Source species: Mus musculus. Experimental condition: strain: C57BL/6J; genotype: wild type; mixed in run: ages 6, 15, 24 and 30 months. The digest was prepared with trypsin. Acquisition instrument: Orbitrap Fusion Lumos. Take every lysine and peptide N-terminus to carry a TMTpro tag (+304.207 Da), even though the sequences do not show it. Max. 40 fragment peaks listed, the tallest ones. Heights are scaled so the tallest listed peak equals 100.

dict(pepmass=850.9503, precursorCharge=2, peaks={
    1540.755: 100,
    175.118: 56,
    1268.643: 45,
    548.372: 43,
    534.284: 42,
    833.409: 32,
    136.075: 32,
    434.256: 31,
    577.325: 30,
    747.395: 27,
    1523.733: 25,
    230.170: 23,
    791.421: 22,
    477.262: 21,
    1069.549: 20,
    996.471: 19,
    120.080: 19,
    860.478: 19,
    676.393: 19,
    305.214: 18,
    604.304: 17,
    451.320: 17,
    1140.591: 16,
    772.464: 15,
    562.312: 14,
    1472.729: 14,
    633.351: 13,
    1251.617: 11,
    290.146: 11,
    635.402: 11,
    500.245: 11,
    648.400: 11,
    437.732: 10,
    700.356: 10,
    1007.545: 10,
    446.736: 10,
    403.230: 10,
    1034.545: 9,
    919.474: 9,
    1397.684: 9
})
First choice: EQANLFSEW[Trp->Kynurenin]LR (prob. 85%)
Elemental formula: C70[13C]7H118N18[15N]2O23
Calculated mass: 1699.8854 Da
Mass error: +0.4 ppm
Bonds covered: 7 of 10
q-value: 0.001
Observed mass: 1699.886 Da
Residues whose order the peaks leave open: S7-L10
Identified fragments:
* 120.080 = imm(F)
* 175.118 = y1
* 305.214 = cleaved tag
* 434.256 = b1
* 562.312 = b2
* 633.351 = b3
* 747.395 = b4
* 860.478 = b5
* 1007.545 = b6